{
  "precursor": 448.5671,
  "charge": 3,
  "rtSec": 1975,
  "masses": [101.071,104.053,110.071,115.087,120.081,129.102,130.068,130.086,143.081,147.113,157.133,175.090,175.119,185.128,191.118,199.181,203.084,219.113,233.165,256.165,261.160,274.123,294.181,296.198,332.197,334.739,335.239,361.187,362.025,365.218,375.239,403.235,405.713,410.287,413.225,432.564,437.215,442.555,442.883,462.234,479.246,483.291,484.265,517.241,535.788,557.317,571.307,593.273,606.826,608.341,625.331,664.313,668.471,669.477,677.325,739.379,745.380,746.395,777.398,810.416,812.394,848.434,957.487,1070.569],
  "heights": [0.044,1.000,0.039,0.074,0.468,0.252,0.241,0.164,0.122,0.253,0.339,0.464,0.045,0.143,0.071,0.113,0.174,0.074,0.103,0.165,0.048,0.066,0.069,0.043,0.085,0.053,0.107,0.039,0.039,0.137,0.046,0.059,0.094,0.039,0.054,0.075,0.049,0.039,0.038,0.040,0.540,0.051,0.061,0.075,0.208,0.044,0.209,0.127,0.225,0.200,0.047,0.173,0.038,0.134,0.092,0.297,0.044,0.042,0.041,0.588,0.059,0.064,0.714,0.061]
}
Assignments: 147.113 is y1 +K | 294.181 is y2 +F | 365.218 is y3 +A | 608.341 is y5 +KD | 739.379 is y6 +M | 810.416 is y7 +A | 405.713 is y7++ | 957.487 is y8 +F | 479.246 is y8++ | 1070.569 is y9 +I | 535.788 is y9++ | 571.307 is y10++ +A | 606.826 is y11++ +A | 203.084 is b2 +MA | 274.123 is b3 +A | 129.102 is y1-H2O | 130.086 is y1-NH3 | 462.234 is y4-H2O | 361.187 is y6-H2O++ | 517.241 is b10-NH3++ | 175.090 is a2 | 115.087 is AA-CO internal | 143.081 is AA internal | 157.133 is AI-CO internal | 185.128 is AI internal | 191.118 is FA-CO internal | 219.113 is FA internal | 233.165 is IF-CO internal | 256.165 is AAI internal | 261.160 is IF internal | 332.197 is AIF internal | 403.235 is AAIF internal | 104.053 is Imm-M | 120.081 is Imm-F
Leading candidate: MAAIFAMKDAFK - 99%
Molecular formula: C62H98N14O15S2
Calculated mass: 1342.6778 Da
Matched intensity: 79%
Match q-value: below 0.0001
Protein: Elongation factor G (fusA, B2UMU2)
Position in protein: 606-617
Protein's organism: Akkermansia muciniphila
Neutral mass: 1342.679 Da
Stretches of unproven order: K8-D9

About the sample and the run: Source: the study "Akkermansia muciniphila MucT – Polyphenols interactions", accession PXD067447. In terms of species, the sample is from Akkermansia muciniphila ATCC BAA-835. Sample details: strain: MucT (ATCC BAA-835); material: cells; medium: basal medium; treatment: vehicle control; time: 21 h. The peptides come from proteins digested with trypsin. Instrument: Orbitrap Exploris 480; fragmentation: HCD.